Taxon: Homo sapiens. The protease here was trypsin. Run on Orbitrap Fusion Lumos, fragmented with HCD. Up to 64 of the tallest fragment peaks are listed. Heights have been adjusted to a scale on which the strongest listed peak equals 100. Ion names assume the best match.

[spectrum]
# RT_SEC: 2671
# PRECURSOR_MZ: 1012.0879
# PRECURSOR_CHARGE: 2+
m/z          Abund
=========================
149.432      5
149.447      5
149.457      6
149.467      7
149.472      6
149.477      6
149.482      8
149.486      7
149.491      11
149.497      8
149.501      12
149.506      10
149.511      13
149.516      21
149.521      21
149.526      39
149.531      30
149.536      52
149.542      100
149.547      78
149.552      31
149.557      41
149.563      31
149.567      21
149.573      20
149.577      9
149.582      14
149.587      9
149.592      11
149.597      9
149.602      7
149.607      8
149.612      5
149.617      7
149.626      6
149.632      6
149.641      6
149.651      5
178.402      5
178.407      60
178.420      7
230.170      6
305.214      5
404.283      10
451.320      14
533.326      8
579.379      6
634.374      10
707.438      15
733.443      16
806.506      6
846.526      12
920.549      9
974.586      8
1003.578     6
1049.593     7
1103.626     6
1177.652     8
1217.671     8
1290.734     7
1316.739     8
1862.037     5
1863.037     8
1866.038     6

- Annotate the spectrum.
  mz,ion
451.320,y1+
579.379,y2+
707.438,y4+
806.506,y5+
920.549,y6+
1049.593,y7+
1177.652,y8+
1290.734,y9+
404.283,b1+
533.326,b2+
634.374,b3+
733.443,b4+
846.526,b5+
974.586,b6+
1103.626,b7+
1217.671,b8+
1316.739,b9+
1003.578,prec-NH3++
305.214,cleaved tag

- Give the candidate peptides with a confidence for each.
  (+304.21)-VETVIQENVGAQK(+304.21), 99%

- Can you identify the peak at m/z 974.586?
  Ion b6+ is the peak at m/z 974.586: the first 6 residues (VETVIQ), charge 1+.

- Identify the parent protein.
  Band 4.1-like protein 2 (EPB41L2, O43491), residues 810 to 822.